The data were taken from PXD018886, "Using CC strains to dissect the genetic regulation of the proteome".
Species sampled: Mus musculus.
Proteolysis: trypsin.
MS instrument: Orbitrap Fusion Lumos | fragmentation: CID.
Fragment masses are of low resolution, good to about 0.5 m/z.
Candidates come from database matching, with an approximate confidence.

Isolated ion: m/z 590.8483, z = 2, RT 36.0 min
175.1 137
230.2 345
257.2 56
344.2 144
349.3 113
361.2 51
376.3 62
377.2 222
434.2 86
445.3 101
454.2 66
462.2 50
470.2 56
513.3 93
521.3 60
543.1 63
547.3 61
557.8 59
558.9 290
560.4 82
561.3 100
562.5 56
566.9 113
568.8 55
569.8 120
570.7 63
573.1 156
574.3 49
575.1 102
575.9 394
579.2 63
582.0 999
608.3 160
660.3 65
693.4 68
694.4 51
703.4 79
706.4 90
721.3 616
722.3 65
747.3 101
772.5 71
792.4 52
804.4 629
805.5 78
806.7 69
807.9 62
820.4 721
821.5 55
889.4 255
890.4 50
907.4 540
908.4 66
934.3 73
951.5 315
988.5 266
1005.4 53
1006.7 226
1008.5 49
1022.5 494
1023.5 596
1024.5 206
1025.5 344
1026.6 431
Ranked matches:
* (+229.16)-FGSSLVSVR (0.99)
PTMs: a TMT 6/10/11-plex tag on the N-terminus
Chemical formula: C50[13C]4H90N13[15N]O15
Precursor mass error: +0.5 ppm
Explained intensity: 47%
Cleavages seen: 8 of 8
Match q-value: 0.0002
Measured neutral mass: 1179.682 Da
Explained peaks: {"y1": 175.1, "y3": 361.2, "y6": 660.3, "y7": 747.3, "y8": 804.4, "b1": 377.2, "b2": 434.2, "b3": 521.3, "b4": 608.3, "b5": 721.3, "b6": 820.4, "b7": 907.4, "y3-NH3": 344.2, "b5-H2O": 703.4, "b8-H2O": 988.5, "a1": 349.3, "a5": 693.4, "a6": 792.4, "parent-H2O++": 582.0, "b5 isotope": 722.3, "y8 isotope": 805.5, "b6 isotope": 821.5, "b7 isotope": 908.4}